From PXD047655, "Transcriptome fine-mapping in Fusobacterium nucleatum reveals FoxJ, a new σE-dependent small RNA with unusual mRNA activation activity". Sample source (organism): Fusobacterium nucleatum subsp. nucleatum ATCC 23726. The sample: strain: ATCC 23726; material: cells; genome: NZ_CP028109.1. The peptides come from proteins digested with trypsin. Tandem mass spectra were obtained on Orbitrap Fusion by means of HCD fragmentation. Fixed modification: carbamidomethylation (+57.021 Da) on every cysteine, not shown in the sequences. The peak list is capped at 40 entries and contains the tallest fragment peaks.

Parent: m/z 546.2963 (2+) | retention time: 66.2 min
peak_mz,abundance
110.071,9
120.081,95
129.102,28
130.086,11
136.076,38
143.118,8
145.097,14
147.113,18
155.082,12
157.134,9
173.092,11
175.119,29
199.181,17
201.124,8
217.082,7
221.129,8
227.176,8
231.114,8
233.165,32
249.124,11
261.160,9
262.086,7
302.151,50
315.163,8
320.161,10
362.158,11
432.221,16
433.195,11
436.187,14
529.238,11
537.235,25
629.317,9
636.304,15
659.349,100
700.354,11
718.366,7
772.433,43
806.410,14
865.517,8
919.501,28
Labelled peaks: 175.119: y(1) +R; 432.221: y(4) +GAE; 659.349: y(6) +IN; 772.433: y(7) +I; 919.501: y(8) +F; 173.092: b(2) +AT; 320.161: b(3) +F; 529.238: y(5)-NH3; 155.082: b(2)-H2O; 302.151: b(3)-H2O; 145.097: a(2); 199.181: int. II-CO; 221.129: int. TF-CO; 227.176: int. II; 231.114: int. TF-H2O; 233.165: int. FI-CO; 249.124: int. TF; 261.160: int. FI; 120.081: imm. F
Peptide call: ATFIINGAER, very high
Mods: none
Elemental formula: C48H78N14O15
Monoisotopic mass: 1090.5771 Da
Precursor error: +0.9 ppm
Share of listed intensity explained: 65%
Bonds covered: 5 of 9
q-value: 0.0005
From protein: DNA-directed RNA polymerase subunit beta (rpoB, Q8RHI6)
Measured neutral mass: 1090.578 Da
Residues whose order the peaks leave open: A1-T2, I5-N6, G7-E9